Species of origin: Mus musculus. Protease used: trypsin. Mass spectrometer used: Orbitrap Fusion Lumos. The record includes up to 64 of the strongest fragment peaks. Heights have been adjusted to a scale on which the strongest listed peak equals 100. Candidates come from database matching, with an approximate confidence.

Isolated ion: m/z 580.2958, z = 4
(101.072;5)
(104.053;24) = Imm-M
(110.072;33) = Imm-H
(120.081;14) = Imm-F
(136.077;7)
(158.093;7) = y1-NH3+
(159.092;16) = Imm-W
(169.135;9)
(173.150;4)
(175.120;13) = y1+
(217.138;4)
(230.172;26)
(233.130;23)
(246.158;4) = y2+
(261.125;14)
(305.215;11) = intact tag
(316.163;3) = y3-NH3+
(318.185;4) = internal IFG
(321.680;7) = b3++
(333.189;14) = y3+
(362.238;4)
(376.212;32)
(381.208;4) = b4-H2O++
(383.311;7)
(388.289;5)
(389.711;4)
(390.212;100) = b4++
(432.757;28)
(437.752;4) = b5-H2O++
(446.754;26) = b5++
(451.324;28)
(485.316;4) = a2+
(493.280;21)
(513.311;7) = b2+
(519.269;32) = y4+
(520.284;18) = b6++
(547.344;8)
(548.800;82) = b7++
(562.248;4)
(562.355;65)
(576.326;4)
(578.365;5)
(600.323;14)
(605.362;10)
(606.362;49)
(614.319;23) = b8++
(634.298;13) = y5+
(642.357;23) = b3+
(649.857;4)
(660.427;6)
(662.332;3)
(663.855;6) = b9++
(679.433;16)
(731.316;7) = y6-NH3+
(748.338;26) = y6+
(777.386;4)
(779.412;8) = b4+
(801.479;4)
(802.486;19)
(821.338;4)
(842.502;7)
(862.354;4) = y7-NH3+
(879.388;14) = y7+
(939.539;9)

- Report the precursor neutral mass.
  Using (m/z − 1.00728) × 4, the mass is 2317.154 Da.

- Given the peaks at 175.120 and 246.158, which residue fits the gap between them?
  For a gap of 71.038, the match is alanine (A), with residue mass 71.037.

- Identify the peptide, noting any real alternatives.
  - [+304.2071]-AHEHIFGMVLMNDWSAR: confident

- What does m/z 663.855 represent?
  m/z 663.855 represents b9++, namely the first 9 residues (AHEHIFGMV), charge 2+.